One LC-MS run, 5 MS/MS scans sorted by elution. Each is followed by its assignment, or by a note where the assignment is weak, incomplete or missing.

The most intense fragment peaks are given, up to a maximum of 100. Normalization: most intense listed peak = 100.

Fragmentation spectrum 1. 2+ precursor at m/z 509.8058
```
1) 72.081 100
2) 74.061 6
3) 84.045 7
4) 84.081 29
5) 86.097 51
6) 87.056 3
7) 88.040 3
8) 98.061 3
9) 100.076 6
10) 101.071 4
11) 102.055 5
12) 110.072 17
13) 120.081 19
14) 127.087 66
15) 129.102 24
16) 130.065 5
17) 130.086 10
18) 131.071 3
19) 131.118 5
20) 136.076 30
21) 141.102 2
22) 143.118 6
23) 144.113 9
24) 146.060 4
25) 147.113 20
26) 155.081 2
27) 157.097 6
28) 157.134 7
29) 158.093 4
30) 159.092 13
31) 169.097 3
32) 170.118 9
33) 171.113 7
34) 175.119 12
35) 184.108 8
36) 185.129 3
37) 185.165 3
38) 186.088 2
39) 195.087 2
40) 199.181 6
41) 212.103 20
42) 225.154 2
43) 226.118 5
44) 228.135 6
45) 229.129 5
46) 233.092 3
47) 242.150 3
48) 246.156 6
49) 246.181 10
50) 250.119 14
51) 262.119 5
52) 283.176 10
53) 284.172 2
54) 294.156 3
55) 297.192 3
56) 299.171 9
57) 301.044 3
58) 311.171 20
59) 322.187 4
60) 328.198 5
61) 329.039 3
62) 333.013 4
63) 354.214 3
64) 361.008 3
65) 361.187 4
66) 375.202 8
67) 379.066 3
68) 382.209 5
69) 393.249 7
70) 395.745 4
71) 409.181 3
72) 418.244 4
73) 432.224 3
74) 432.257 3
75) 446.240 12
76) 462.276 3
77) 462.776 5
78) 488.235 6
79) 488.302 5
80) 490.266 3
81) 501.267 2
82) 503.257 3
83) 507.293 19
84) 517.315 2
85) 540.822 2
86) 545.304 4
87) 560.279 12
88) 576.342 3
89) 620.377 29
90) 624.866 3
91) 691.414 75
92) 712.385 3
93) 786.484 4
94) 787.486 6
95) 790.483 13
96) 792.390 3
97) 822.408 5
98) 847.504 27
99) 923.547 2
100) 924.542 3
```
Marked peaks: y1 +K = 147.113 | y2 +V = 246.181 | y3 +F = 393.249 | y4 +N = 507.293 | y5 +I = 620.377 | y6 +A = 691.414 | y7 +V = 790.483 | y7++ = 395.745 | y8 +G = 847.504 | b2 +K(+43.01)G = 229.129 | b3 +V = 328.198 | y1-H2O = 129.102 | y1-NH3 = 130.086 | y4-NH3 = 490.266 | b2-NH3 = 212.103 | b3-NH3 = 311.171 | b4-NH3 = 382.209 | a1 = 144.113 | internal VA-CO = 143.118 | internal GV = 157.097 | internal AI-CO = 157.134 | internal VA = 171.113 | internal AI = 185.129 | internal IN = 228.135 | internal NF = 262.119 | internal AIN = 299.171 | internal NFV = 361.187 | internal INF = 375.202 | internal AINF = 446.240 | imm. V = 72.081 | imm. K-NH3 = 84.081 | imm. L/I = 86.097 | imm. N = 87.056 | imm. F = 120.081
Proposed sequence: K(+43.01)GVAINFVK (confidence 90%)

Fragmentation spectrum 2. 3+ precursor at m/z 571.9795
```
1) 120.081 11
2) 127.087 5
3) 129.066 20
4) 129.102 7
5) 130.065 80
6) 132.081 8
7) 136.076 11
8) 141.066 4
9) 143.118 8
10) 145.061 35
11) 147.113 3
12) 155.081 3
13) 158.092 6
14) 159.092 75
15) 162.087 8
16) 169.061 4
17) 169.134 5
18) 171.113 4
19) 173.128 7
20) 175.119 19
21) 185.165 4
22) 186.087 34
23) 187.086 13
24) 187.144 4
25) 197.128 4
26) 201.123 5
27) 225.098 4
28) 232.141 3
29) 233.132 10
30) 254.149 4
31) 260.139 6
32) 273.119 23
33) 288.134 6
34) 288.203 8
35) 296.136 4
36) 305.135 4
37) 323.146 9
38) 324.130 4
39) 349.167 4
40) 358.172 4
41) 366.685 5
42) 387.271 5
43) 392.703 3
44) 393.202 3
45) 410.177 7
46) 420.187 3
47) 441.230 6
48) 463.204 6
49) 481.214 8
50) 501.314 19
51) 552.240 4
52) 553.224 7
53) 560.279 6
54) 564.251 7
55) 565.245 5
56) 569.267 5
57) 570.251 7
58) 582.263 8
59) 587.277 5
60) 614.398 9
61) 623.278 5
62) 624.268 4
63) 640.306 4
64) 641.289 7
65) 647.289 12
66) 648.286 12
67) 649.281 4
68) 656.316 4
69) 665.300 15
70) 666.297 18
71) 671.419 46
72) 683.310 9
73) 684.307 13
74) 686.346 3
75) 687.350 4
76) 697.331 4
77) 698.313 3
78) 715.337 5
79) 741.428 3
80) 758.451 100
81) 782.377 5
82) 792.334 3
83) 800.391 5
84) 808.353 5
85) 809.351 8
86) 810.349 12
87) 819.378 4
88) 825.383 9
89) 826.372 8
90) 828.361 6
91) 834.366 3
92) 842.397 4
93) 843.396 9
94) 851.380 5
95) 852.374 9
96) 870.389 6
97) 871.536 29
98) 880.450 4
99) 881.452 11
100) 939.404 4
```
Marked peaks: y1 +R = 175.119 | y2 +L = 288.203 | y3 +V = 387.271 | y4 +N = 501.314 | y5 +L = 614.398 | y6 +G = 671.419 | y7 +S = 758.451 | y8 +I = 871.536 | b5 = 587.277 | b7 +AG = 715.337 | b7++ = 358.172 | b8 +Q = 843.396 | y1-NH3 = 158.092 | y7-NH3 = 741.428 | b5-H2O = 569.267 | b5-NH3 = 570.251 | b6-H2O = 640.306 | b6-NH3 = 641.289 | b7-H2O = 697.331 | b7-NH3 = 698.313 | b7-H2O++ = 349.167 | b8-H2O = 825.383 | b8-NH3 = 826.372
Proposed sequence: QATK(+43.01)DAGQISGLNVLR (confidence 60%); else (+43.01)-QATKDAGQISGLNVLR (confidence 20%); else other (confidence 20%)

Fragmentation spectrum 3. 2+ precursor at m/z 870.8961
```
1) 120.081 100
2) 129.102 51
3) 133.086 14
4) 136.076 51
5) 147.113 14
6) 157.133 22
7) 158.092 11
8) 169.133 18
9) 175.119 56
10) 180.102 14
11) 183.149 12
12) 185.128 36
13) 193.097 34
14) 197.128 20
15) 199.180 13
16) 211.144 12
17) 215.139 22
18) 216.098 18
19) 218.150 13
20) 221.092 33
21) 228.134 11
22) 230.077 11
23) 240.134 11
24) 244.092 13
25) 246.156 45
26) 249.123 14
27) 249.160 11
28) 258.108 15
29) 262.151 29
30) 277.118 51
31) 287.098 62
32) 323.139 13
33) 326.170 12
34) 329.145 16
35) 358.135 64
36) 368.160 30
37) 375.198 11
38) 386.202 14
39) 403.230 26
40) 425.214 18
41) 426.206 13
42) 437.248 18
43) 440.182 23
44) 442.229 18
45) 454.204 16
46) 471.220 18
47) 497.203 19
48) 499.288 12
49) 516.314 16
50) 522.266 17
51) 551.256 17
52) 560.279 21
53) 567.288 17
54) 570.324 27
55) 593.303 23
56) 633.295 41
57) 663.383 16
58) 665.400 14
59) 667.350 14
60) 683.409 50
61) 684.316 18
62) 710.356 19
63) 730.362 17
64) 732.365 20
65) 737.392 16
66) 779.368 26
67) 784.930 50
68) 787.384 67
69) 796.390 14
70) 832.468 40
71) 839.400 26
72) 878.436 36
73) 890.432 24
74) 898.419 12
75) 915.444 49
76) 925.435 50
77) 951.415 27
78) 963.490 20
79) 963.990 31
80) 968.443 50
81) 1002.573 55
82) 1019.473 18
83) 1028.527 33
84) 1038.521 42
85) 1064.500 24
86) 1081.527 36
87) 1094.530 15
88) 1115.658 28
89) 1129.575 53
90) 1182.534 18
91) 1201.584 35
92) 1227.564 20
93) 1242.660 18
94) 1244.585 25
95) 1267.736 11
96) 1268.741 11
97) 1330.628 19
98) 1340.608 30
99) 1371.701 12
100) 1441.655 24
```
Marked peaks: y1 +R = 175.119 | y2 +S = 262.151 | y3 +Y = 425.214 | y5 +NK(+43.01) = 710.356 | y6 +E = 839.400 | y7 +E = 968.443 | y8 +I = 1081.527 | y9 +Y = 1244.585 | b2 +GY = 221.092 | b3 +F = 368.160 | b4 +E = 497.203 | y1-NH3 = 158.092 | y7-NH3 = 951.415 | y8-NH3 = 1064.500 | y9-NH3 = 1227.564 | a2 = 193.097 | internal YFE = 440.182 | imm. F = 120.081 | imm. Y = 136.076
Proposed sequence: GYFEYIEENK(+43.01)YSR (confidence 90%)

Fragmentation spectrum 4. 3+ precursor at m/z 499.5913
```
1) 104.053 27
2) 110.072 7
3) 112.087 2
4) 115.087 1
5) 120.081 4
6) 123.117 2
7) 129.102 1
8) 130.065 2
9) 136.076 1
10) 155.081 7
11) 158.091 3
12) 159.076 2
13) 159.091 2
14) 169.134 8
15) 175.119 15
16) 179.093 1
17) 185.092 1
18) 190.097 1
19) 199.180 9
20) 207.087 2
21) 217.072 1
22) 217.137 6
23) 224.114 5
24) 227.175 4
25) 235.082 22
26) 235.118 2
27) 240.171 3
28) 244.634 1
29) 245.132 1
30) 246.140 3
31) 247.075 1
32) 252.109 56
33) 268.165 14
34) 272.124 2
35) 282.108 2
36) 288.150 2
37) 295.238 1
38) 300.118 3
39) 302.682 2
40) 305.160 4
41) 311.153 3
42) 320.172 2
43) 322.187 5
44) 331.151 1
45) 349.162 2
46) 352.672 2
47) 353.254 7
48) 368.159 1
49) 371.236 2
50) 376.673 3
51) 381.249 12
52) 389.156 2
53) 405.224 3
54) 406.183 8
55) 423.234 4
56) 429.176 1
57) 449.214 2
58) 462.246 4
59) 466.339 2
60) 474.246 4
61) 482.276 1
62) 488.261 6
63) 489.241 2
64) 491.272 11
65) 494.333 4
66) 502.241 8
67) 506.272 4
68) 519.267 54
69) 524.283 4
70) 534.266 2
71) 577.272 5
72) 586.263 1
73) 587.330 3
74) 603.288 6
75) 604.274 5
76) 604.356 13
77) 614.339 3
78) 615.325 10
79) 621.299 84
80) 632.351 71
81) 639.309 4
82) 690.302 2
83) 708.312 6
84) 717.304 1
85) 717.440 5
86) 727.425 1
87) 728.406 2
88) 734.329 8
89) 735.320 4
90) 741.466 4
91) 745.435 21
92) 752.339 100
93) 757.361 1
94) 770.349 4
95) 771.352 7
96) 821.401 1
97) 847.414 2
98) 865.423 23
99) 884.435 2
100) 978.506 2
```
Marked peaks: none
Proposed sequence: not identified

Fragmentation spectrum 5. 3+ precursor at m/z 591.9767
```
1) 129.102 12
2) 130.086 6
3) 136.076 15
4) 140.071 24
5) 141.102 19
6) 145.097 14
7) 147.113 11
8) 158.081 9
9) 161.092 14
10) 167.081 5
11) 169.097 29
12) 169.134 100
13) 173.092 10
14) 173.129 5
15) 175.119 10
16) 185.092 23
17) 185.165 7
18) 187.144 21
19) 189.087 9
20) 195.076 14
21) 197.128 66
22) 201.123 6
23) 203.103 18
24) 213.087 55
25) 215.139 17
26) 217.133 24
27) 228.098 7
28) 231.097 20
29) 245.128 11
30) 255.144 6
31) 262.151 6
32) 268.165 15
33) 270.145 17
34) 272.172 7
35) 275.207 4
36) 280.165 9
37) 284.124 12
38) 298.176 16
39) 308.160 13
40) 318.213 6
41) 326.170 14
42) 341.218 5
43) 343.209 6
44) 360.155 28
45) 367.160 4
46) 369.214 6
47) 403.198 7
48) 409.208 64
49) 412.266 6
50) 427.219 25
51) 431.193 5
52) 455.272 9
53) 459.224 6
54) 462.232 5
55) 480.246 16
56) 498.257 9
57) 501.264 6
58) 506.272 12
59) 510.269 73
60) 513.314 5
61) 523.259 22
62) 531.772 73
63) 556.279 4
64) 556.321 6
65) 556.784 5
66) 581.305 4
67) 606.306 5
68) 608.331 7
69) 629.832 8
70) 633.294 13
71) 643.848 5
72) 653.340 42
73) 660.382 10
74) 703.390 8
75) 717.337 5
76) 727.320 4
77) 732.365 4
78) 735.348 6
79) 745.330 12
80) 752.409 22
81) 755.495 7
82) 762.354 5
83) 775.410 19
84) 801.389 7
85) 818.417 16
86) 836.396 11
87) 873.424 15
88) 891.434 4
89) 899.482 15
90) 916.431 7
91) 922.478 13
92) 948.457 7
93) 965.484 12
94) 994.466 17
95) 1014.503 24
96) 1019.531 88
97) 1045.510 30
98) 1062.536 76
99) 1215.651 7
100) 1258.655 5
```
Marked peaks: y1 +K = 147.113 | y2 +K(+43.01) = 318.213 | y3 +H = 455.272 | y4 +T = 556.321 | y5 +F = 703.390 | y6 +D = 818.417 | y7 +F = 965.484 | y8 +P = 1062.536 | y8++ = 531.772 | y9++ +V = 581.305 | y10 +P = 1258.655 | y10++ = 629.832 | b2 +ET = 231.097 | y1-H2O = 129.102 | y1-NH3 = 130.086 | y6-NH3 = 801.389 | y7-NH3 = 948.457 | y8-NH3 = 1045.510 | y8-NH3++ = 523.259 | b2-H2O = 213.087 | b3-H2O = 326.170 | b4-H2O = 427.219 | b5-H2O = 498.257 | a2 = 203.103 | internal APV = 268.165 | internal TAP = 270.145 | internal PFD = 360.155 | internal TAPV = 369.214 | internal VPFD = 459.224 | internal PVPFD = 556.279 | internal PFDFTH = 745.330
Proposed sequence: ETITAPVPFDFTHK(+43.01)K (confidence 85%); else other (confidence 15%)

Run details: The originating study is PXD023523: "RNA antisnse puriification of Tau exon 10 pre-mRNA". Species of origin: Homo sapiens. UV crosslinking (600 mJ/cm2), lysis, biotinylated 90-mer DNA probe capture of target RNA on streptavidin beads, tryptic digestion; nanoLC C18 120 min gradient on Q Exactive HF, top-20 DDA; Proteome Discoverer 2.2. Sample details: strain: SH-SY5Y; material: cells; genotype: stably expressing Tau minigene; treatment: Tau minigene pre-mRNA probe pull-down; extract: RNA antisense purification after UV crosslinking. The protease here was trypsin. Acquisition: HCD on Q Exactive HF.